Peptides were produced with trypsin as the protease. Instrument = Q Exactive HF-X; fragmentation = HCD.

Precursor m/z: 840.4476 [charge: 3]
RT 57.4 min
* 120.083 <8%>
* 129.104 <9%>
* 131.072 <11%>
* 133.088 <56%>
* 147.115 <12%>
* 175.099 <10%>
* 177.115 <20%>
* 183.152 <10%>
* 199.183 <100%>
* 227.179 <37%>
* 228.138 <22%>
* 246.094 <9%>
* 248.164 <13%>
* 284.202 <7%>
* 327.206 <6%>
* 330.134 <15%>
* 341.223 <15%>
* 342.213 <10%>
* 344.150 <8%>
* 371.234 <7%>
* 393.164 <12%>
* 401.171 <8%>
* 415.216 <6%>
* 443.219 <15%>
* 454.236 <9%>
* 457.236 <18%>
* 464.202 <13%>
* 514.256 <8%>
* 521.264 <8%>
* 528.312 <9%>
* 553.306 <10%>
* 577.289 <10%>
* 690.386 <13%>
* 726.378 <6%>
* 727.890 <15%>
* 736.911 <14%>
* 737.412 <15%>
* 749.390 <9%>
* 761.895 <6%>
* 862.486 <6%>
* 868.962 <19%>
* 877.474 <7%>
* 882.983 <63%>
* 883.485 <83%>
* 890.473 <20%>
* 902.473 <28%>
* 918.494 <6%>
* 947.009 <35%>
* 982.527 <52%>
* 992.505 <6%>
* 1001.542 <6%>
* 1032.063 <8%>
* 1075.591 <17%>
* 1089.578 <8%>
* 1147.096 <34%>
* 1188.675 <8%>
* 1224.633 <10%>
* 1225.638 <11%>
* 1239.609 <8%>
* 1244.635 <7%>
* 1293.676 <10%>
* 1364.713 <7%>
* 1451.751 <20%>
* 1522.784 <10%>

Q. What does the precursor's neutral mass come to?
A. 2518.321 Da, from (m/z − 1.00728) × 3.

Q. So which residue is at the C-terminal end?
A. It is lysine (K).

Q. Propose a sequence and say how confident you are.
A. LIDDVAGVTLASASTLDKEVSGETK
Match confidence: firm
Lower-ranked matches: none found

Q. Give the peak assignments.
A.
129.104  y1-H2O
147.115  y1
199.183  a2
227.179  b2
228.138  internal VAG
248.164  y2
327.206  internal VAGV
330.134  internal DDV
344.150  internal IDD
371.234  internal GVTL
401.171  internal DDVA
443.219  internal IDDV
457.236  b4
521.264  y5
726.378  y14^2+
761.895  y15^2+
868.962  y17^2+
877.474  y8
918.494  y18^2+
947.009  y19^2+
982.527  y20^2+
992.505  y9
1032.063  y21^2+
1089.578  y22^2+
1147.096  y23^2+
1293.676  y12
1364.713  y13
1451.751  y14
1522.784  y15

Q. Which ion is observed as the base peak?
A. It is a2 at m/z 199.183: the first 2 residues (LI), charge 1+, minus CO.

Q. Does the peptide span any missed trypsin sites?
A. 1 skipped, after K18.

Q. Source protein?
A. Large ribosomal subunit protein uL18 (rplR, A0A2R7ZTX5, Carnobacterium divergens), residues 44 to 68.